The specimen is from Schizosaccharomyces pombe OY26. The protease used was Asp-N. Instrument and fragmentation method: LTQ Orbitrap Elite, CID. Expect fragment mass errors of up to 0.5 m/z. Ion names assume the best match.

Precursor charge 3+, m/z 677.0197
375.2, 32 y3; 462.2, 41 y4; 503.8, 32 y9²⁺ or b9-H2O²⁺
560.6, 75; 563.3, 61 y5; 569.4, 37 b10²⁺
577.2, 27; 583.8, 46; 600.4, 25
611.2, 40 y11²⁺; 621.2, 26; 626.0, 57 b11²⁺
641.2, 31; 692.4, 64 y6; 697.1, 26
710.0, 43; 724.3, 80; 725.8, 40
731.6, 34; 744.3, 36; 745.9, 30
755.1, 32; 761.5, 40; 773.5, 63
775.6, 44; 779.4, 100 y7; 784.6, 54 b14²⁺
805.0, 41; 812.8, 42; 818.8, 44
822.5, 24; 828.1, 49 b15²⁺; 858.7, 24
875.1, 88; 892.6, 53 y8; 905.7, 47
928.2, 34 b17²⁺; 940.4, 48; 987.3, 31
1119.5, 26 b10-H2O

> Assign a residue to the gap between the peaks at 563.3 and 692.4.
The gap comes to 129.1. The residue that fits is glutamate (E), residue mass 129.0.

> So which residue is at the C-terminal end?
Arginine (R).

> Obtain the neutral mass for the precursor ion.
Result 2028.037 Da; calc: (m/z − 1.00728) × 3.

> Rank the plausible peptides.
DEHLTIVESLLSETSTVR
Estimated probability: 99%

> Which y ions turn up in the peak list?
y3, y4, y5, y6, y7, y8 and y11.

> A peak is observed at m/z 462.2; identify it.
At m/z 462.2: y4, corresponding to the last 4 residues (STVR), charge 1+.